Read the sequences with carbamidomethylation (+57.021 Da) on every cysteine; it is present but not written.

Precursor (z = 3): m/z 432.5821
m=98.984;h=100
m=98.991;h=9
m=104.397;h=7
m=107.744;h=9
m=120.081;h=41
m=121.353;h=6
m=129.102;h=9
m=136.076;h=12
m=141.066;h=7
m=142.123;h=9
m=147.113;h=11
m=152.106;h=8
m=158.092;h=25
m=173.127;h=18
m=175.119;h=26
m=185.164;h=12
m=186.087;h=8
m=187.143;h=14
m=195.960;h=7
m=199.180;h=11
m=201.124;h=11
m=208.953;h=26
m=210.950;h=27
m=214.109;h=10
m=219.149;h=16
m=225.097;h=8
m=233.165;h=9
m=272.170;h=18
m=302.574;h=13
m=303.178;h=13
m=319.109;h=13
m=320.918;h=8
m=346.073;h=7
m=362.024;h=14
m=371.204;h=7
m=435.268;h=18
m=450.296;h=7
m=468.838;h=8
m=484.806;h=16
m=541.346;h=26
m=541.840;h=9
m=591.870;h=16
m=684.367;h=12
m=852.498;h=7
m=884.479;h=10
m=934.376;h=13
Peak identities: 158.092 a_2, 684.367 y_6, 147.113 y_1, 884.479 y_8, 129.102 y_1-H2O, 186.087 b_2, 371.204 y_3
Best match: NALLSLAEISHK [90%]
Intensity explained: 12%
Protein: protein disulfide-isomerase (ASPBRDRAFT_205051, A0A1L9UTU0)
Residues whose order the peaks leave open: N1-A2, S5-L6, A7-I9, S10-H11

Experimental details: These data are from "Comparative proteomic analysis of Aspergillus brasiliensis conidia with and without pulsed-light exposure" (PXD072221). Organism: Aspergillus brasiliensis CBS 101740. Sample conditions: strain: CBS 101740; material: conidia; treatment: untreated control; dose: 0 J/cm2. The peptides come from proteins digested with trypsin. The mass spectrometer used for acquisition was Q Exactive HF.